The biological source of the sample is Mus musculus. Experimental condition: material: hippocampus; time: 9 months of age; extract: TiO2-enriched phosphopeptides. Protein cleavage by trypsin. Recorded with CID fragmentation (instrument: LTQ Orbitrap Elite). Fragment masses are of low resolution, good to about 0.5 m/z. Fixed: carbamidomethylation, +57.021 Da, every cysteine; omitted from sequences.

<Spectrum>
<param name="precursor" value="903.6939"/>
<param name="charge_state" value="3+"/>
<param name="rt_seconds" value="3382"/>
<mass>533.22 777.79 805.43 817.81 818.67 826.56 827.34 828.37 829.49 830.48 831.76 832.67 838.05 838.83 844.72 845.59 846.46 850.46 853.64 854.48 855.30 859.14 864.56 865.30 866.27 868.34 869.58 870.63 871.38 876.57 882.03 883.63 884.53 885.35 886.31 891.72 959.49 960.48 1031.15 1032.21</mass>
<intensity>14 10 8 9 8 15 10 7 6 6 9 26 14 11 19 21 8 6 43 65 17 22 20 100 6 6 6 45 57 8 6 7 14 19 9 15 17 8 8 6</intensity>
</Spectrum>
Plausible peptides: {"RDGVEDGDS(+79.97)QGDGSS(+79.97)QPDTISIASR": "very weak, 20%", "RDGVEDGDSQGDGS(+79.97)S(+79.97)QPDTISIASR": "very weak, 20%", "RDGVEDGDS(+79.97)QGDGS(+79.97)SQPDTISIASR": "very weak, 15%"}
Too few site-determining ions to place the modification firmly.
Precursor neutral mass: 2708.060 Da
Identified fragments for the leading candidate:
| m/z | ion |
|---|---|
| 533.22 | y5+ |
| 871.38 | precursor-H3PO4+++ |
| 884.53 | y17-H3PO4++ |
| 959.49 | y9+ |
| 960.48 | y9+ 13C |